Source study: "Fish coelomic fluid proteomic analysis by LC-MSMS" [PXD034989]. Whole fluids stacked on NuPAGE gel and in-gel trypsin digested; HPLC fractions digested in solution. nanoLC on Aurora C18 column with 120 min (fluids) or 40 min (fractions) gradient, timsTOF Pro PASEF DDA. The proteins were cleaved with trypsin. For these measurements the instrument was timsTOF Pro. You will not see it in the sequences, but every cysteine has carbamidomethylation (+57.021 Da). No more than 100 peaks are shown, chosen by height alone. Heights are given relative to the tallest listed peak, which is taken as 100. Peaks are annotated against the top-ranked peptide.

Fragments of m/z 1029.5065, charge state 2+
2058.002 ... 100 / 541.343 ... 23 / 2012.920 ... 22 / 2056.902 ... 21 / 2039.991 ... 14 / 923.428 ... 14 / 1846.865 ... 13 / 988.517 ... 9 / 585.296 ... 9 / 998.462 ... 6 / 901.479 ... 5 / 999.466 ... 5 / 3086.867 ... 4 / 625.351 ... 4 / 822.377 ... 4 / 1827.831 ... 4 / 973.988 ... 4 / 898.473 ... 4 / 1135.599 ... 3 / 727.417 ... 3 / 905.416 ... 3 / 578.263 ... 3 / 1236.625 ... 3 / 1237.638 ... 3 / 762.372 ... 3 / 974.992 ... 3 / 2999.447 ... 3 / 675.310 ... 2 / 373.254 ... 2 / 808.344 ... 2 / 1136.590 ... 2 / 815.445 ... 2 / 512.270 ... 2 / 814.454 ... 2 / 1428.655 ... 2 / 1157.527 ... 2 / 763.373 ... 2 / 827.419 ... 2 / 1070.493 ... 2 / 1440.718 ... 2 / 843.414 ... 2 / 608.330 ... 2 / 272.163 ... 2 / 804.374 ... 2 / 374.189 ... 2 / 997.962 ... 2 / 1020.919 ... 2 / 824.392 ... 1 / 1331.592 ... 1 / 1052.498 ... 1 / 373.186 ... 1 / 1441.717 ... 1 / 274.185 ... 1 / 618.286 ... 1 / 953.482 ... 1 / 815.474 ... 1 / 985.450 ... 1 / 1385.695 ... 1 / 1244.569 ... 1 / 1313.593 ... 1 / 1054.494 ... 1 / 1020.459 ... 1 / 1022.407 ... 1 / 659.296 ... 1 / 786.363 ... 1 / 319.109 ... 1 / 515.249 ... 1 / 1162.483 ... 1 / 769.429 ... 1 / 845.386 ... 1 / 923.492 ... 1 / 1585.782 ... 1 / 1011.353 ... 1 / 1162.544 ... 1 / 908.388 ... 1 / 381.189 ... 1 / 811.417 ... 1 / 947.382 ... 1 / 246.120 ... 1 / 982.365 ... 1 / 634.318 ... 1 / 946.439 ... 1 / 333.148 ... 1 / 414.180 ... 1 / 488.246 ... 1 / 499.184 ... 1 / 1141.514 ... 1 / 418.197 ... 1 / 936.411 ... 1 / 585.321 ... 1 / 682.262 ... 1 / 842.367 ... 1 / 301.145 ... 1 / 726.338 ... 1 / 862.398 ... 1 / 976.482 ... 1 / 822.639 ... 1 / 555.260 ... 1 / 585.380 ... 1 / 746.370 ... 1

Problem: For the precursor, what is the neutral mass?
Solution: The m/z less the proton mass (1.00728), all multiplied by 2, is 2056.998 Da.

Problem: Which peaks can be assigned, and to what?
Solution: 274.185 is y2; 373.254 is y3; 541.343 is y5; 727.417 is y6; 814.454 is y7; 901.479 is y8; 988.517 is y9; 1135.599 is y10; 1236.625 is y11; 1440.718 is y13; 843.414 is y16++; 373.186 is b3; 618.286 is b6; 675.310 is b7; 822.377 is b8; 923.428 is b9; 1070.493 is b10; 1157.527 is b11; 1244.569 is b12; 1331.592 is b13; 1827.831 is y17-H2O; 804.374 is b8-H2O; 905.416 is b9-H2O; 1052.498 is b10-H2O; 1313.593 is b13-H2O; 2058.002 is parent; 1237.638 is y11 isotope; 1441.717 is y13 isotope

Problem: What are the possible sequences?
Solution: LVCTGSGFTFSSSWPAVVR
Match confidence: secure, 99%

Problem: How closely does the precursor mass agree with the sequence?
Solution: By calculation the m/z is 1029.5093, which means an error of -2.7 ppm.

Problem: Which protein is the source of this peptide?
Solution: Ig-like domain-containing protein (A0A8C1VKC6, Cyprinus carpio), residues 21 to 39; number of other genes with the same peptide: 1.

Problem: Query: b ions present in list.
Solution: b3, b6, b7, b8, b9, b10, b11, b12 and b13.